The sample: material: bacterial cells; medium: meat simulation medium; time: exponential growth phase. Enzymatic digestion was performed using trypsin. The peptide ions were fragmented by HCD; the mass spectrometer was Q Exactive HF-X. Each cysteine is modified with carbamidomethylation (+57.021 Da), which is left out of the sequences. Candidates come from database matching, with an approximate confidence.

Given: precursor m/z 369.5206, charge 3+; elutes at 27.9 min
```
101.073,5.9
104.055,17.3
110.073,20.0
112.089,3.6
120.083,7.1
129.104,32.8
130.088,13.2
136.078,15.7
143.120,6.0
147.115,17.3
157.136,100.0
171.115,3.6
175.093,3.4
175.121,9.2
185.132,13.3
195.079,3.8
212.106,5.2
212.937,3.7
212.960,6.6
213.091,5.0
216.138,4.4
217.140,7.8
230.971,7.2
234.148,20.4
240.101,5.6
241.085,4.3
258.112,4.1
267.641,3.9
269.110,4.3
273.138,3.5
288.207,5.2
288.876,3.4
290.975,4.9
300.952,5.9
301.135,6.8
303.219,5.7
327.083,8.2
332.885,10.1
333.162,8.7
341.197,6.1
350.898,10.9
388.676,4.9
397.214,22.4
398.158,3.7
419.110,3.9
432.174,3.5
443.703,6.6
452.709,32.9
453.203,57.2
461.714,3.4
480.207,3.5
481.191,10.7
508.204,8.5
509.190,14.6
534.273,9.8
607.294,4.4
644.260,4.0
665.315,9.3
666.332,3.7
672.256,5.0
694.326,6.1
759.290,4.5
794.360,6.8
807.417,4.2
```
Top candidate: AIQEMHYSK
Posterior probability: 0.99
Modifications: none; Formula: C48H75N13O15S; Monoisotopic mass: 1105.5226 Da; Precursor error: +15.6 ppm; Explained intensity: 68%; Source protein: 1-deoxy-D-xylulose 5-phosphate reductoisomerase (dxr, A0A7Z8CXP3); Position in protein: 350-358; Organism: Carnobacterium divergens; Observed mass: 1105.540 Da; Order taken from the database: A1-I2
Fragment assignments: 157.136 [a(2)], 453.203 [y(7)-NH3++], 452.709 [y(7)-H2O++], 129.104 [y(1)-H2O], 397.214 [y(3)], 234.148 [y(2)], 110.073 [imm(H)], 104.055 [imm(M)], 147.115 [y(1)], 136.078 [imm(Y)], 185.132 [b(2)], 130.088 [y(1)-NH3], 534.273 [y(4)], 665.315 [y(5)], 333.162 [y(5)++], 794.360 [y(6)], 301.135 [internal HY], 101.073 [imm(Q)], 240.101 [internal QE-H2O], 388.676 [y(6)-H2O++], 216.138 [y(2)-H2O], 269.110 [internal MH], 258.112 [internal QE], 267.641 [y(4)++], 398.158 [internal EMH], 273.138 [internal HY-CO], 432.174 [internal MHY], 461.714 [y(7)++]